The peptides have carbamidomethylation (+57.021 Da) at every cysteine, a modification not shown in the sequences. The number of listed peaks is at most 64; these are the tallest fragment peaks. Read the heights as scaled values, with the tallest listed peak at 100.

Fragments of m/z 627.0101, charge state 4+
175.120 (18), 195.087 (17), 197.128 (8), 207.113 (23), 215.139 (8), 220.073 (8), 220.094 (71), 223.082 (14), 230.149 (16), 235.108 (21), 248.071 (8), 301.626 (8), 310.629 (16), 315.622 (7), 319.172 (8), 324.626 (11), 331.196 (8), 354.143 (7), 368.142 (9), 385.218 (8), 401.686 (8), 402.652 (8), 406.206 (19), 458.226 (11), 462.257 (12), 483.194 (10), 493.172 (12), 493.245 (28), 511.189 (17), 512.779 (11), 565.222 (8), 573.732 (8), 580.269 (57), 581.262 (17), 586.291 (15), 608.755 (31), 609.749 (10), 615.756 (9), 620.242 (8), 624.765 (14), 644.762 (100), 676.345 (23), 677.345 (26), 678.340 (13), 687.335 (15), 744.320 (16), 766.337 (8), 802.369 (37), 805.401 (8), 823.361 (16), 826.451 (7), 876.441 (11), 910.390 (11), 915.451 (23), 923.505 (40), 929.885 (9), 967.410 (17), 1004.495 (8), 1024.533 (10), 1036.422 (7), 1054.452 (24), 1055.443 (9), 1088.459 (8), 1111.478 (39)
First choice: HGSGSGHS[+27.9949]SSYGQHGSGSGWSSSSGR - unlikely, 20% / HGSGSGHSS[+27.9949]SYGQHGSGSGWSSSSGR - unlikely, 15% / HGSGSGHSSS[+27.9949]YGQHGSGSGWSSSSGR - unlikely, 15% / [+27.9949]-HGSGSGHSSSYGQHGSGSGWSSSSGR - unlikely, 15%
Identified fragments (first sequence):
175.120 18 y1
195.087 17 b2
197.128 8 ?
207.113 23 ?
215.139 8 ?
220.073 8 ?
220.094 71 ?
223.082 14 ?
230.149 16 ?
235.108 21 ?
248.071 8 ?
301.626 8 b7-H2O^2+
310.629 16 b7^2+
315.622 7 ?
319.172 8 y3
324.626 11 ?
331.196 8 ?
354.143 7 ?
368.142 9 b8^2+
385.218 8 ?
401.686 8 ?
402.652 8 b9-H2O^2+
406.206 19 y4
458.226 11 ?
462.257 12 ?
483.194 10 b6
493.172 12 ?
493.245 28 y5
511.189 17 ?
512.779 11 ?
565.222 8 b12^2+
573.732 8 ?
580.269 57 y6
581.262 17 ?
586.291 15 ?
608.755 31 ?
609.749 10 ?
615.756 9 y13-H2O^2+
620.242 8 b7
624.765 14 y13^2+
644.762 100 ?
676.345 23 ?
677.345 26 ?
678.340 13 ?
687.335 15 ?
744.320 16 ?
766.337 8 y7
802.369 37 ?
805.401 8 ?
823.361 16 y8
826.451 7 ?
876.441 11 ?
910.390 11 y9
915.451 23 ?
923.505 40 ?
929.885 9 ?
967.410 17 y10
1004.495 8 ?
1024.533 10 ?
1036.422 7 ?
1054.452 24 y11
1055.443 9 ?
1088.459 8 ?
1111.478 39 y12

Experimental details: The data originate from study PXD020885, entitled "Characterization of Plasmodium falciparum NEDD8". Species: Saccharomyces cerevisiae. Experimental condition: strain: BY4741; material: anti-HA immunoprecipitate of cell lysate; genotype: rub1 deletion expressing HA-tagged yeast Rub1; treatment: anti-HA immunoprecipitation; medium: YPD; extract: in-gel tryptic digest. Proteolytic enzyme: trypsin. The peptide ions were fragmented by HCD; the mass spectrometer was Q Exactive HF.